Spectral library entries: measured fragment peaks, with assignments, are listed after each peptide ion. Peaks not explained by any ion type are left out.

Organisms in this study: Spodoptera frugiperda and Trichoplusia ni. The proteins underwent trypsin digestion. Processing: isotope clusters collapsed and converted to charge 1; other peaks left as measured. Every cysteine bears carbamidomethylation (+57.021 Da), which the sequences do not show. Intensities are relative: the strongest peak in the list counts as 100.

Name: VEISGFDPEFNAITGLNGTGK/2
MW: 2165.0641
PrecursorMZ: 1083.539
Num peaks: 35
120.081 31 imm F
129.102 11 y1-H2O+
130.086 6 y1-NH3+
147.113 9 y1+
199.108 7 int. PE-CO
201.123 51 a2+
204.134 11 y2+
227.102 24 int. PE
228.134 7 int. LN
229.118 100 b2+
263.102 10 int. FD
292.129 16 int. SGF
305.182 7 y3+
320.123 9 int. GFD
342.130 6 int. DPE
342.202 10 b3+
362.203 20 y4+
374.171 12 int. PEF
407.155 33 int. SGFD
411.226 6 b4-H2O+
429.234 6 b4+
459.218 7 y5-NH3+
476.246 27 y5+
559.250 16 int. PEFNA
589.333 6 y6+
646.353 35 y7+
672.339 6 int. PEFNAI
729.396 6 y8-H2O+
730.372 8 y8-NH3+
747.401 60 y8+
860.486 21 y9+
931.526 11 y10+
1045.567 12 y11+
1192.630 17 y12+
1418.728 65 y14+
Assignment confidence: 0.99